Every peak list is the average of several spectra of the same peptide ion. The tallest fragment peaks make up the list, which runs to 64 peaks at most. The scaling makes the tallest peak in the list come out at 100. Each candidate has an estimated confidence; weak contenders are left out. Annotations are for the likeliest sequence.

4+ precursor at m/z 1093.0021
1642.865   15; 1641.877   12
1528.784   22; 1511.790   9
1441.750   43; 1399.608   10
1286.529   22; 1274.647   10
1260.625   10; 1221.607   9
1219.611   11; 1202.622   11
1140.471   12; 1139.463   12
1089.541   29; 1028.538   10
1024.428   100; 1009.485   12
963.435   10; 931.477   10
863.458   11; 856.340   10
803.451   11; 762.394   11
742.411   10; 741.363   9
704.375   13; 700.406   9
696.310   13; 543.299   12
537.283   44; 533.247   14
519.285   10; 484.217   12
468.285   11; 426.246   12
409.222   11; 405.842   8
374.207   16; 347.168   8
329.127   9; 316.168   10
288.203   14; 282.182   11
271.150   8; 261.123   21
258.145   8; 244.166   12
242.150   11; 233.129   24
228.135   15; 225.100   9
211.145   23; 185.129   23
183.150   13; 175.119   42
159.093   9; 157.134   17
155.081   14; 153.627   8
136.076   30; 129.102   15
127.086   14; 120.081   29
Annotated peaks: 175.119 [y1+] | 347.168 [y3+] | 533.247 [y4+] | 696.310 [y5+] | 856.340 [y6+] | 1024.428 [y8+] | 1139.463 [y9+] | 1286.529 [y10+] | 1399.608 [y11+] | 185.129 [b2+] | 409.222 [b4+] | 537.283 [b5+] | 762.394 [b7+] | 1260.625 [b24-H2O++] | 157.134 [a2+] | 244.166 [a3+] | 127.086 [internal GP-CO] | 155.081 [internal GP] | 225.100 [internal SH] | 233.129 [internal PY-CO] | 242.150 [internal ALG] | 261.123 [internal PY] | 329.127 [internal PAC(+57.02)] | 374.207 [internal PYI] | 120.081 [imm F] | 136.076 [imm Y] | 159.093 [imm W] | 1140.471 [y9+ isotope]
Call: LASHQPQPSLLHGDLWSGN(+0.98)C(+57.02)ALGPDGPYIFDPAC(+57.02)YWGDR
Certainty: fairly high, 90%
Alternative assignments: none found
Elemental formula: C196H278N52O59S2 | Calculated monoisotopic mass: 4367.9793 Da | Bonds covered: 13 of 38

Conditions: The material is from Escherichia coli. These are HCD spectra.